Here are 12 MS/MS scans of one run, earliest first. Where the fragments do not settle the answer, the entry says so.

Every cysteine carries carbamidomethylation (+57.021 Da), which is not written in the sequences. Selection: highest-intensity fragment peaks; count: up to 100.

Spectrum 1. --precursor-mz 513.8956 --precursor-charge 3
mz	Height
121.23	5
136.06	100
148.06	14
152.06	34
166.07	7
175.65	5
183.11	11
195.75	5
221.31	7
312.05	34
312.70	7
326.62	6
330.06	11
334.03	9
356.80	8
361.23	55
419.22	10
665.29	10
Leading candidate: APQT[+79.9663]SSS[+79.9663]PPPVRR (prob. 15%); else APQTS[+79.9663]SS[+79.9663]PPPVRR (prob. 15%); else APQTSS[+79.9663]S[+79.9663]PPPVRR (prob. 10%); else APQT[+79.9663]S[+79.9663]SSPPPVRR (prob. 5%); else something else (prob. 55%)
The fragments leave the site open.
Labelled peaks (best match):
ion	m/z
y5²⁺	312.70
y6²⁺	361.23

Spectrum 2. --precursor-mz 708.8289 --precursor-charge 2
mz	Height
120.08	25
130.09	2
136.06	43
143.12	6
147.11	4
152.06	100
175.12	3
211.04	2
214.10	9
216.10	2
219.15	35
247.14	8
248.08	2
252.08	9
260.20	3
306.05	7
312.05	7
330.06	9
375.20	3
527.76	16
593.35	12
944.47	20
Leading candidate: FVQS[+79.9663]TQNNGTLK (prob. 40%); else FVQST[+79.9663]QNNGTLK (prob. 30%); else FVQSTQNNGT[+79.9663]LK (prob. 20%)
The fragments leave the site open.
Source protein: Dedicator of cytokinesis protein 10 (DOCK10, Q96BY6)
Location: 1397-1408
Labelled peaks (best match):
ion	m/z
y1	147.11
y2	260.20
b2	247.14
b3	375.20
y1-NH3	130.09
y9-H3PO4	944.47
a2	219.15
immonium F	120.08

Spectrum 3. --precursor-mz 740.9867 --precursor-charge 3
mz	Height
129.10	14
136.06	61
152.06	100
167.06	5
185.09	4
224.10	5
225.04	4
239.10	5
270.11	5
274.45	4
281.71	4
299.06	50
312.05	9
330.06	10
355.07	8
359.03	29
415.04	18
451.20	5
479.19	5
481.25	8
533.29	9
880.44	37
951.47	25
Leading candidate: DGPSS[+79.9663]APAT[+79.9663]PTKAPYSPTTSK (prob. 20%); else DGPS[+79.9663]SAPAT[+79.9663]PTKAPYSPTTSK (prob. 20%); else DGPSSAPAT[+79.9663]PT[+79.9663]KAPYSPTTSK (prob. 5%); else something else (prob. 55%)
The fragments leave the site open.
Labelled peaks (best match):
ion	m/z
y5	533.29
y8	880.44
y9	951.47
b3	270.11
y1-H2O	129.10

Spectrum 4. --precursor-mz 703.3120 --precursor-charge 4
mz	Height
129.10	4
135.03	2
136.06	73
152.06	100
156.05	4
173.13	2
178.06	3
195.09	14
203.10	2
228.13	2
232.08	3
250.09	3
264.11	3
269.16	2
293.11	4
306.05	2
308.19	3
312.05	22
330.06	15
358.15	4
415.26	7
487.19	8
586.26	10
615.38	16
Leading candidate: GHYEVTGS[+79.9663]DDETGKLQGSGVSLAS[+79.9663]KK (prob. 15%); else GHYEVTGSDDETGKLQGS[+79.9663]GVSLAS[+79.9663]KK (prob. 15%); else GHYEVT[+79.9663]GSDDETGKLQGSGVSLAS[+79.9663]KK (prob. 10%); else GHYEVTGSDDET[+79.9663]GKLQGSGVSLAS[+79.9663]KK (prob. 5%); else something else (prob. 55%)
The fragments leave the site open.
Labelled peaks (best match):
ion	m/z
b2	195.09
b3	358.15
b4	487.19
b5	586.26
y1-H2O	129.10
y4-H3PO4	415.26
y6-H3PO4	615.38
y6-H3PO4²⁺	308.19

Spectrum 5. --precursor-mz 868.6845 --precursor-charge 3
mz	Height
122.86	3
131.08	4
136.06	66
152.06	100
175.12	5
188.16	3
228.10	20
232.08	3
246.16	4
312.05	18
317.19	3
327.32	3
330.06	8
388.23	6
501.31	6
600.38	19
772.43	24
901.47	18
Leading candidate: SAS[+79.9663]TES[+79.9663]GFHNHTDTAEGDVIAAAR (prob. 15%); else SAS[+79.9663]TESGFHNHT[+79.9663]DTAEGDVIAAAR (prob. 15%); else S[+79.9663]ASTES[+79.9663]GFHNHTDTAEGDVIAAAR (prob. 10%); else S[+79.9663]ASTESGFHNHT[+79.9663]DTAEGDVIAAAR (prob. 10%); else something else (prob. 50%)
The fragments leave the site open.
Labelled peaks (best match):
ion	m/z
y1	175.12
y2	246.16
y3	317.19
y4	388.23
y5	501.31
y6	600.38
y8	772.43
y9	901.47
b3-H3PO4	228.10
a2	131.08

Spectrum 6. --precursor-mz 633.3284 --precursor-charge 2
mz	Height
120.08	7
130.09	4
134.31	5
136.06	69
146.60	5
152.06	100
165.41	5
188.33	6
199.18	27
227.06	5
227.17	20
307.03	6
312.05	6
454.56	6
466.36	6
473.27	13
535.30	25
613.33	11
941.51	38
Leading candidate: ILSLQAS[+79.9663]PTQK (prob. 85%); else something else (prob. 15%)
Chemical formula: C52H93N14O20P
Theoretical neutral mass: 1264.6428 Da
Source protein: Transcription initiation factor TFIID subunit 4B (TAF4B, Q92750)
Location: 589-599
Labelled peaks:
ion	m/z
y4	473.27
b2	227.17
y1-NH3	130.09
y6-H3PO4	613.33
y9-H3PO4	941.51
a2	199.18

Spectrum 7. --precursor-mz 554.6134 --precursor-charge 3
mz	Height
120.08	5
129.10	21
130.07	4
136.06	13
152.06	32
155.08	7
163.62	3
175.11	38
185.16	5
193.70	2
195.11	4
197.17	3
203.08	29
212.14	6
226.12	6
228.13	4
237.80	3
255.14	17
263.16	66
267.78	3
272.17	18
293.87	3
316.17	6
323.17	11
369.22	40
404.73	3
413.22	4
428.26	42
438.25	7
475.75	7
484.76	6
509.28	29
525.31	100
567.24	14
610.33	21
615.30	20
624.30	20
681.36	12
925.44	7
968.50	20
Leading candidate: KILNDLS[+79.9663]SDAPGVPR (prob. 50%); else KILNDLSS[+79.9663]DAPGVPR (prob. 40%)
The fragments leave the site open.
Source protein: Cyclic AMP-responsive element-binding protein 1 (CREB1, P16220)
Location: 122-136
Labelled peaks (best match):
ion	m/z
y2	272.17
y4	428.26
y5	525.31
y5²⁺	263.16
y2-NH3	255.14
b9-H3PO4	968.50
b9-H3PO4²⁺	484.76
internal PG	155.08
internal APG	226.12
internal LN	228.13

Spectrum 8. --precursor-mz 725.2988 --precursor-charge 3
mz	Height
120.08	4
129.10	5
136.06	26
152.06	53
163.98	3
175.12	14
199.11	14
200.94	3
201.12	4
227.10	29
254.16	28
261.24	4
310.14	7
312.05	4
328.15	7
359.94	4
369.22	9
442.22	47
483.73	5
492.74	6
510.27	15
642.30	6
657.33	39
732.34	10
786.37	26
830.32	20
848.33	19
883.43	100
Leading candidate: RPTSTSS[+79.9663]S[+79.9663]PETPEFSTFR (prob. 15%); else RPTS[+79.9663]TSSS[+79.9663]PETPEFSTFR (prob. 15%); else RPTSTS[+79.9663]SS[+79.9663]PETPEFSTFR (prob. 10%); else RPT[+79.9663]STSSS[+79.9663]PETPEFSTFR (prob. 10%); else something else (prob. 50%)
The fragments leave the site open.
Labelled peaks (best match):
ion	m/z
y1	175.12
y4	510.27
y5	657.33
y6	786.37
y7	883.43
y7²⁺	442.22
y8²⁺	492.74
b2	254.16
y8-H2O²⁺	483.73
internal PT	199.11
internal PE	227.10
internal PET-H2O	310.14
internal PET	328.15
immonium F	120.08

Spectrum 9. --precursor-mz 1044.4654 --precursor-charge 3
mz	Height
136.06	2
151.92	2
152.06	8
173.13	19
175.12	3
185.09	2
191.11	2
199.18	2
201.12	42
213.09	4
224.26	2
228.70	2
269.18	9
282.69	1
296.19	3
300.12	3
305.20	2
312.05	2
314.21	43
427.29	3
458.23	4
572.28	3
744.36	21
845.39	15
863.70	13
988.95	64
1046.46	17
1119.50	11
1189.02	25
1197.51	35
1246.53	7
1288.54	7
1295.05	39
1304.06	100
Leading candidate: SLILPDS[+79.9663]SFDGTESDRPEGAEYINPGER (prob. 55%); else SLILPDSS[+79.9663]FDGTESDRPEGAEYINPGER (prob. 35%)
The fragments leave the site open.
Source protein: Lysosomal-trafficking regulator (LYST, Q99698)
Location: 1503-1530
Labelled peaks (best match):
ion	m/z
y1	175.12
y4	458.23
y5	572.28
y13²⁺	744.36
y15²⁺	845.39
y18²⁺	988.95
y19²⁺	1046.46
b2	201.12
b3	314.21
b4	427.29
y24-H3PO4²⁺	1304.06
b3-H2O	296.19
a2	173.13
internal PD-CO	185.09
internal PD	213.09

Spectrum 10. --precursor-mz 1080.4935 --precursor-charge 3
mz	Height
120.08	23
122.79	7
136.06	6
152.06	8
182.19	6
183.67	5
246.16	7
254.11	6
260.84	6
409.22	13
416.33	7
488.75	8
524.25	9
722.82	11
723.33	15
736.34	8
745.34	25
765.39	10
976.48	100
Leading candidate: QSGLGSQCTGLFSTTVLGGSS[+79.9663]SAPNLQDYAR (prob. 15%); else QSGLGSQCTGLFSTTVLGGSSS[+79.9663]APNLQDYAR (prob. 15%); else QSGLGSQCTGLFSTTVLGGS[+79.9663]SSAPNLQDYAR (prob. 10%); else something else (prob. 60%)
The fragments leave the site open.
Labelled peaks (best match):
ion	m/z
y2	246.16
y3	409.22
y4	524.25
y6	765.39
y8	976.48
y8²⁺	488.75
y4-NH3²⁺	254.11
immonium F	120.08

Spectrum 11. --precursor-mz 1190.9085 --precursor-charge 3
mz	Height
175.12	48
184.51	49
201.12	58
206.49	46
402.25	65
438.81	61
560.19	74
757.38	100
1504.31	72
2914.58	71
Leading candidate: LSLSPALQDALHTFPQLQVEQSGEGS[+79.9663]PEEGAVR (prob. 40%); else LSLSPALQDALHTFPQLQVEQS[+79.9663]GEGSPEEGAVR (prob. 10%); else LSLS[+79.9663]PALQDALHTFPQLQVEQSGEGSPEEGAVR (prob. 10%); else something else (prob. 40%)
The fragments leave the site open.
Labelled peaks (best match):
ion	m/z
y1	175.12
y4	402.25
y7	757.38
b2	201.12

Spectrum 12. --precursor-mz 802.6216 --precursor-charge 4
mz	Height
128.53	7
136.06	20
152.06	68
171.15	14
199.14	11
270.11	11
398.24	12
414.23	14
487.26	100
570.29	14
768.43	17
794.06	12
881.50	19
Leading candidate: VVLGDGVQLPPGDYSTT[+79.9663]PGGTLFSTT[+79.9663]PGGTR (prob. 25%); else VVLGDGVQLPPGDYS[+79.9663]TTPGGTLFSTT[+79.9663]PGGTR (prob. 10%); else VVLGDGVQLPPGDYSTTPGGT[+79.9663]LFSTT[+79.9663]PGGTR (prob. 5%); else VVLGDGVQLPPGDYST[+79.9663]TPGGTLFSTT[+79.9663]PGGTR (prob. 5%); else something else (prob. 55%)
The fragments leave the site open.
Labelled peaks (best match):
ion	m/z
y5	487.26
b2	199.14
b8	768.43
b9	881.50
y6-H3PO4	570.29
a2	171.15
internal PGD	270.11
internal GVQL	398.24

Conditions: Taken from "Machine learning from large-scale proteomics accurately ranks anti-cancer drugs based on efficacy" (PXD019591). The sample was prepared from Homo sapiens. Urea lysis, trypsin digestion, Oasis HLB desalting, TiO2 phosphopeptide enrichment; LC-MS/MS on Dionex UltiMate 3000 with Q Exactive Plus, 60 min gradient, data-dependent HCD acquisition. Sample conditions: material: cancer cell line. Proteins were proteolysed with trypsin. Acquisition was done on Q Exactive Plus.